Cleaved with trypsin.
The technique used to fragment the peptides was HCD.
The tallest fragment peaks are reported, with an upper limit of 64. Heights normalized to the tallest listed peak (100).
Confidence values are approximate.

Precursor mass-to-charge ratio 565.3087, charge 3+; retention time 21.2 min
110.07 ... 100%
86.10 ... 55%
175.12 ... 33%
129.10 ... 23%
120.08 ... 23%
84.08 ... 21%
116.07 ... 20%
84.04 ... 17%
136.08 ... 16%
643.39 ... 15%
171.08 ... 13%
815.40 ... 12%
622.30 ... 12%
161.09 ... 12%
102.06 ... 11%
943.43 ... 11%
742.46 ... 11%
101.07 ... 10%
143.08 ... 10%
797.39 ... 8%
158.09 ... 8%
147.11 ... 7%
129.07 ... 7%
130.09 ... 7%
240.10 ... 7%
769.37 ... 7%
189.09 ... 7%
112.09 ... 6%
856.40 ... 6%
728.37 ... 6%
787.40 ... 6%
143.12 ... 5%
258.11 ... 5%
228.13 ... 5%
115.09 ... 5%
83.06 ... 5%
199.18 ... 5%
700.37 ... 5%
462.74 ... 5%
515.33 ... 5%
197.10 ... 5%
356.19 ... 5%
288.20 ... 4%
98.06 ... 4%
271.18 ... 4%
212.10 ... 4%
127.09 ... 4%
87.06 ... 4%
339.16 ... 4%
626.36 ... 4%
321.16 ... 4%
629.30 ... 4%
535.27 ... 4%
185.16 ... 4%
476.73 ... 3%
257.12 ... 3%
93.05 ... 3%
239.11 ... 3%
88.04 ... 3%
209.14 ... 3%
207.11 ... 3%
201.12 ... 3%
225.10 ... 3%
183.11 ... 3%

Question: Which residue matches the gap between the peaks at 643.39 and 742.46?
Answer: It works out to 99.07, which fits valine (V) (residue mass 99.07).

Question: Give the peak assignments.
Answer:
imm. Q-NH3: 84.04
imm. L/I: 86.10
imm. N: 87.06
imm. D: 88.04
imm. Q: 101.07
imm. H: 110.07
imm. R-NH3: 112.09
AA-CO internal: 115.09
AA internal: 143.08
y(1)-NH3: 158.09
y(1): 175.12
SH-CO internal: 197.10
SH internal: 225.10
VQ internal: 228.13
QQ internal: 257.12
y(2)-NH3: 271.18
y(2): 288.20
VQQ internal: 356.19
b(9)^2: 476.73
y(4): 515.33
y(5)-NH3: 626.36
b(6): 629.30
y(5): 643.39
a(7): 700.37
b(7): 728.37
y(6): 742.46
a(8): 787.40
b(8)-H2O: 797.39
b(8): 815.40

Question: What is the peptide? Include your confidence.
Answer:
1. TNDRAAVSHVQQVLR [0.99]
Another precursor seems to contribute: STSSFSC(cam)LSR, 2+, precursor 566.26. Ions: b(2) 189.09, y(4) 535.27, y(5) 622.30, y(6) 769.37, y(7) 856.40, y(8) 943.43